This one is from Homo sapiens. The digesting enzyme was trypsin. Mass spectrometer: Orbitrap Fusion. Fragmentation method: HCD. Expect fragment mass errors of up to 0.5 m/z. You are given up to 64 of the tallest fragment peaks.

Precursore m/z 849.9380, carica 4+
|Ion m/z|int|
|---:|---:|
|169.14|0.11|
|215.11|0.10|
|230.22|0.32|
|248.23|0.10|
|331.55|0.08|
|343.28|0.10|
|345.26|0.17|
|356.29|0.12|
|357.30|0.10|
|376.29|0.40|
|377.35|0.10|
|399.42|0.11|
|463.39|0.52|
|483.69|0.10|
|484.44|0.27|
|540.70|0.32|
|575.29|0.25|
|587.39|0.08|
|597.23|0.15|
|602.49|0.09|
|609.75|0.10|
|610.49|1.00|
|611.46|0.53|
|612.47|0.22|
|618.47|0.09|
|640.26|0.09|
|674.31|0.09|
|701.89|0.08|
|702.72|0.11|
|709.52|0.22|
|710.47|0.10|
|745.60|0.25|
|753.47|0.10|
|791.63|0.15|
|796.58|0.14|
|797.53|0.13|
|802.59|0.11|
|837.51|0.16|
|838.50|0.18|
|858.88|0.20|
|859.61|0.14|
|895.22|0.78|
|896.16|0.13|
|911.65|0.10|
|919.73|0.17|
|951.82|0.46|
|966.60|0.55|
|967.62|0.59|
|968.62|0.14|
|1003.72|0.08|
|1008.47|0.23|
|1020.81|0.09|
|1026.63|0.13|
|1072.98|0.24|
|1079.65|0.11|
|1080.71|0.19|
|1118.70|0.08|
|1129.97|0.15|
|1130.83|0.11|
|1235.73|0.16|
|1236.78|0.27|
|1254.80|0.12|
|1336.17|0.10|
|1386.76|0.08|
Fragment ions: y1 376.29 | y2 463.39 | y3 610.49 | y4 709.52 | y5 796.58 | y6 911.65 | y7 1026.63 | b1 345.26 | b5^2+ 399.42 | b11^2+ 745.60 | b13^2+ 837.51 | b14^2+ 895.22 | b15^2+ 951.82 | b18^2+ 1129.97 | y9-H2O 1235.73 | y1 isotope 377.35 | y3 isotope 611.46 | y4 isotope 710.47
Putative peptide: [+229.1629]-DHSVEPLRDPNPSDLLENLDDSVFSK[+229.1629] 0.99
Modifications: a TMT 6/10/11-plex tag on the N-terminus and a TMT 6/10/11-plex tag on K26
Molecular formula: C142[13C]8H236N36[15N]2O51
Calculated mass: 3395.7251 Da
Precursor error: -0.6 ppm
Intensity explained: 43%
Bonds covered: 14 of 25
Order not shown by the fragments: H2-E5, P6-N11, P12-S13, L16-N18